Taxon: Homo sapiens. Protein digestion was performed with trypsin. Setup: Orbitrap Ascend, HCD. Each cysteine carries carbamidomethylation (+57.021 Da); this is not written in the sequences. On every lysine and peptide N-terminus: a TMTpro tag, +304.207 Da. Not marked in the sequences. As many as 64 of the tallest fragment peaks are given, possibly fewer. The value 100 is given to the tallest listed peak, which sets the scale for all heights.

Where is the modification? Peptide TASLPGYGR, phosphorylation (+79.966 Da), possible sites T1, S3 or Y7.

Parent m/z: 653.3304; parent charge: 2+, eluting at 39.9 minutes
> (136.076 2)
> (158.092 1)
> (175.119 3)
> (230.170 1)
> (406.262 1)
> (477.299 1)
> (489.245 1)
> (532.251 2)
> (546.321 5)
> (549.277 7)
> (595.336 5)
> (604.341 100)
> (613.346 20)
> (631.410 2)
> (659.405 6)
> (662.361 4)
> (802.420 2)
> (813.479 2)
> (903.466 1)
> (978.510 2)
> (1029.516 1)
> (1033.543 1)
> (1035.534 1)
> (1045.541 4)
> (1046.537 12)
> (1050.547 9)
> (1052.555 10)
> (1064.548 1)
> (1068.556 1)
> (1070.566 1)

Site = S3; peptide = TAS[Phospho]LPGYGR. b1 at 406.262 and b2 at 477.299: consistent with S3, not with T1. S3, not Y7, is consistent with y5 at 549.277 and y6 at 662.361.

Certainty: secure, 99%
Assigned peaks: 136.076: Y immonium | 158.092: y1-NH3 | 175.119: y1 | 406.262: b1 | 477.299: b2 | 532.251: y5-NH3 | 546.321: b3-H3PO4 | 549.277: y5 | 604.341: precursor-H3PO4²⁺ | 659.405: b4-H3PO4 | 662.361: y6 | 802.420: y8-H3PO4 | 813.479: b6-H3PO4